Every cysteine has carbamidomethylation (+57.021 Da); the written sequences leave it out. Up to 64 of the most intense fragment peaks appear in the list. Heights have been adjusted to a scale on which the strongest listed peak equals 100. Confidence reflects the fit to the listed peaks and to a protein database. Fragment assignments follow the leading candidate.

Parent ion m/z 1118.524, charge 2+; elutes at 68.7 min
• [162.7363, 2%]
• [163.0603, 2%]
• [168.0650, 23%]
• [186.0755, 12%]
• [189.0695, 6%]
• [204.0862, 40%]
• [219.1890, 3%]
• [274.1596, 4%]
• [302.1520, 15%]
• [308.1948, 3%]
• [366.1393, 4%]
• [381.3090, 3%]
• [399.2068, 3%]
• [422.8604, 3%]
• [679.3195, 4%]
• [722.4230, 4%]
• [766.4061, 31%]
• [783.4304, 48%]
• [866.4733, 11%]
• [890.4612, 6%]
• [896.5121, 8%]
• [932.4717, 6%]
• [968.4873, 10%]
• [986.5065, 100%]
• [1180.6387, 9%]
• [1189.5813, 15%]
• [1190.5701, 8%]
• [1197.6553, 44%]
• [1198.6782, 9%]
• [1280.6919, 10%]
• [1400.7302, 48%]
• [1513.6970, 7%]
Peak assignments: 168.0650 = HexNAc-2H2O, 186.0755 = HexNAc-H2O, 189.0695 = b2, 204.0862 = HexNAc, 274.1596 = a3, 302.1520 = b3, 308.1948 = internal LPP, 366.1393 = HexHexNAc, 722.4230 = b7, 766.4061 = y7-NH3, 783.4304 = y7, 896.5121 = y8, 1197.6553 = Y0, 1400.7302 = Y1
Top hit: MGILPPLNNTK, glycosylated (about 1038 Da of glycan, composition uncertain)
Assignment confidence: 90%
Other contenders: -

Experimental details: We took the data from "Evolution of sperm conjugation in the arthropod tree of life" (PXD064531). Experimental condition: organism: Cuerna striata; material: spermatostyles (pooled from several males); extract: SDS-PAGE gel slice, in-gel tryptic digest; fraction: gel slice 4. Digestion: trypsin. Tandem mass spectra were obtained on Orbitrap Fusion Lumos.